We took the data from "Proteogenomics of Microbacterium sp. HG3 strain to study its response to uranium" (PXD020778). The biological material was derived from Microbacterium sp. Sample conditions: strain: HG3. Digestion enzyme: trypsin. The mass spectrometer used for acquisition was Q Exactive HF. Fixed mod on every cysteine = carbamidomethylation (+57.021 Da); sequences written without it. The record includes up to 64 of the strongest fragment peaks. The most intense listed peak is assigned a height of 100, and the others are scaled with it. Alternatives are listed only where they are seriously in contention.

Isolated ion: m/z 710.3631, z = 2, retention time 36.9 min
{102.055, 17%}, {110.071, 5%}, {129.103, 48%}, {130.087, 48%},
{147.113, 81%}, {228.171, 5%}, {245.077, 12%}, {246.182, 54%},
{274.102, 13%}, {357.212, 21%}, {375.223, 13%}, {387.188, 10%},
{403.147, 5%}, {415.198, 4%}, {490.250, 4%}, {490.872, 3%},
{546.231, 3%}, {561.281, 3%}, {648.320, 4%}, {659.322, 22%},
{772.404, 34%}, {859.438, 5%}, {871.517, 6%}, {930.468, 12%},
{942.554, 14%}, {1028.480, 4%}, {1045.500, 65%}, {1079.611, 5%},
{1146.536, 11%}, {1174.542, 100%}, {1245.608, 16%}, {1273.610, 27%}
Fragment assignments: Imm-E (102.055) | y1-H2O (129.103) | y1-NH3 (130.087) | y1 (147.113) | y2-H2O (228.171) | int. DE (245.077) | y2 (246.182) | int. SAD (274.102) | y3-H2O (357.212) | y3 (375.223) | int. LSAD (387.188) | int. SADE (403.147) | b3 (415.198) | y4 (490.250) | b4 (546.231) | y5 (561.281) | y6 (648.320) | b5 (659.322) | b6 (772.404) | b7 (859.438) | b8 (930.468) | b9-NH3 (1028.480) | b9 (1045.500) | b10 (1174.542) | y11-H2O (1245.608) | b11 (1273.610)
Suggested sequence: REEMLLSADEVK
Estimated probability: 0.99
PTMs: none; Elemental formula: C59H102N16O22S; Monoisotopic mass: 1418.7075 Da; Precursor error: +2.9 ppm; Measured neutral mass: 1418.712 Da; Order not fixed by the main ion series: R1-E3